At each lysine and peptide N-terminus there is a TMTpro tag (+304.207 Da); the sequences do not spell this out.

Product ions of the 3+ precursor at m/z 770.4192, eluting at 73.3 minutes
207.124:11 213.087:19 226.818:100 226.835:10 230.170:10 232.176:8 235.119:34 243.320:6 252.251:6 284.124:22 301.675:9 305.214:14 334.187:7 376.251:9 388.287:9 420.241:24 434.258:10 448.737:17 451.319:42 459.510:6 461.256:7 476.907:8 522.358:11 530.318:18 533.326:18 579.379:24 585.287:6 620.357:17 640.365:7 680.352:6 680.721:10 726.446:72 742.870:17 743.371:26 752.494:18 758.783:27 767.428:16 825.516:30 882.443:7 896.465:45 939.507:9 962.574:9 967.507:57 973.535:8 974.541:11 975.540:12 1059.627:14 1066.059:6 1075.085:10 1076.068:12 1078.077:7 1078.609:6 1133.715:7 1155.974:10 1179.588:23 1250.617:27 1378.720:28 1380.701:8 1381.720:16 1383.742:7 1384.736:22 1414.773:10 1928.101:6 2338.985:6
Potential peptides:
1. DISFEAPN[+0.9840]APHVFQK 98%
Chemical formula: C94[13C]14H163N21[15N]4O30 | Precursor mass error: +0.4 ppm | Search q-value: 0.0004 | Neutral mass: 2308.236 Da | Order taken from the database: P7-N8
Fragment assignments: y1 = 451.32 | y2 = 579.38 | y3 = 726.45 | y4 = 825.52 | y5 = 962.57 | y6 = 1059.63 | y6(2+) = 530.32 | b1 = 420.24 | b2 = 533.33 | b3 = 620.36 | b4 = 767.43 | b5 = 896.47 | b6 = 967.51 | b8 = 1179.59 | b9 = 1250.62 | b11(2+) = 742.87 | a6 = 939.51 | int(PH-CO) = 207.12 | int(PN[+0.9840]) = 213.09 | int(PH) = 235.12 | int(APN[+0.9840]) = 284.12 | int(PHV) = 334.19 | cleaved tag = 305.21 | b11(2+) 13C = 743.37

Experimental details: The proteins were cleaved with trypsin. Spectrometer: Orbitrap Fusion Lumos.